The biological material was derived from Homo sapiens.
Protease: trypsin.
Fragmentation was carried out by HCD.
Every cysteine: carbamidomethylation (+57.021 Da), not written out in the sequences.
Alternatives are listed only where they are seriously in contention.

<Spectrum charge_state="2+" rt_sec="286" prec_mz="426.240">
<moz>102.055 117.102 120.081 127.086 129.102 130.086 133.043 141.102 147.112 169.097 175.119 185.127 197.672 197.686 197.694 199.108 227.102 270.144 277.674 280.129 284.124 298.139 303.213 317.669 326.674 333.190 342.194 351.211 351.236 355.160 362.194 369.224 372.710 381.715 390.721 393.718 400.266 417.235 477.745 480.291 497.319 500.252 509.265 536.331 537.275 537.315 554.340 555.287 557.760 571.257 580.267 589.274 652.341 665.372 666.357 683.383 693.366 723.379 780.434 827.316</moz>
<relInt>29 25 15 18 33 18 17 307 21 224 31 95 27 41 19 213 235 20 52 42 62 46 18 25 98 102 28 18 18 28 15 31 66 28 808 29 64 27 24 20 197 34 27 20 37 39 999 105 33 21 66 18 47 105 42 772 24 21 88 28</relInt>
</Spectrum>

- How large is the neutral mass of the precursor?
  Neutral mass = 2 × (m/z − 1.00728) = 850.465 Da.

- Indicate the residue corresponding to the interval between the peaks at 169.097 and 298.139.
  They sit 129.042 apart, and that matches glutamate (E) (residue mass 129.043).

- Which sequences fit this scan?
  APEGPPRK
P(correct): 0.99

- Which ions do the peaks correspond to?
  y5 554.340
y7^2+ 390.721
y6 683.383
a2 141.102
int. PE 227.102
b2 169.097
int. PE-28 199.108
y4 497.319
y6-18 665.372
y6-18^2+ 333.190
y7 780.434
y3 400.266
int. PEG 284.124
y5^2+ 277.674
b3 298.139
y6-17 666.357
b3-18 280.129
y5-17 537.315
y1-18 129.102
Imm-E 102.055
y7-18^2+ 381.715
b4 355.160
y6^2+ 342.194
parent-18^2+ 417.235
y1 147.112
y4-17 480.291
a3 270.144
int. PPR 351.211
y1-17 130.086
y2 303.213

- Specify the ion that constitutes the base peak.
  m/z 554.340 is due to y5, that is, the last 5 residues (GPPRK), charge 1+.

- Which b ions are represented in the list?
  b2, b3 and b4.